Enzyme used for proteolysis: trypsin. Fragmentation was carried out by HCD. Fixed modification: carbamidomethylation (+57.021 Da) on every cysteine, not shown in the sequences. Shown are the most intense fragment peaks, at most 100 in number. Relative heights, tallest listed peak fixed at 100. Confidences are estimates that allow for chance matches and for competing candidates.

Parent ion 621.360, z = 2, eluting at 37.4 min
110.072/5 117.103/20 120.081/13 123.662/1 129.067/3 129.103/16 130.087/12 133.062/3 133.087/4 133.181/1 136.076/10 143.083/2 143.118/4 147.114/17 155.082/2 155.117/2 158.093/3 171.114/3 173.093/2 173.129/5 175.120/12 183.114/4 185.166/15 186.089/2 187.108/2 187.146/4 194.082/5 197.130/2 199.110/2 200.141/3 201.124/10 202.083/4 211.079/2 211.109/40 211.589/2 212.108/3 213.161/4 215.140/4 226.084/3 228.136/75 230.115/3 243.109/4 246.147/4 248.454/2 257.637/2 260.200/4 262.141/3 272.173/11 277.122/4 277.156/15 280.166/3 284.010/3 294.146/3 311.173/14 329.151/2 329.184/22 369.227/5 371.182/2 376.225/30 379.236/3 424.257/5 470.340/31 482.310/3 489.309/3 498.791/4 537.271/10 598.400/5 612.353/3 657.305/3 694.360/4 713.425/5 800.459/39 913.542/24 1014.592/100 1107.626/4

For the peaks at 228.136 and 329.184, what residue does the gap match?
It works out to 101.048, which fits threonine (T) (residue mass 101.048).

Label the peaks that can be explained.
[(147.114, "y1 +K"), (260.200, "y2 +L"), (470.340, "y4 +PL"), (598.400, "y5 +Q"), (713.425, "y6 +N[Deamidated]"), (800.459, "y7 +S"), (913.542, "y8 +L"), (1014.592, "y9 +T"), (228.136, "b2 +VQ"), (329.184, "b3 +T"), (129.103, "y1-H2O"), (130.087, "y1-NH3"), (498.791, "y9-H2O^2+"), (211.109, "b2-NH3"), (311.173, "b3-H2O"), (424.257, "b4-H2O"), (200.141, "a2"), (612.353, "parent-H2O^2+"), (173.129, "int(LS-CO)"), (183.114, "int(LS-H2O)"), (187.146, "int(TL-CO)"), (197.130, "int(TL-H2O)"), (201.124, "int(LS)"), (215.140, "int(TL)"), (230.115, "int(QT)")]

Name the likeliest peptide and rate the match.
VQTLSN[Deamidated]QPLLK (95%)

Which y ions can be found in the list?
y1, y2, y4, y5, y6, y7, y8 and y9.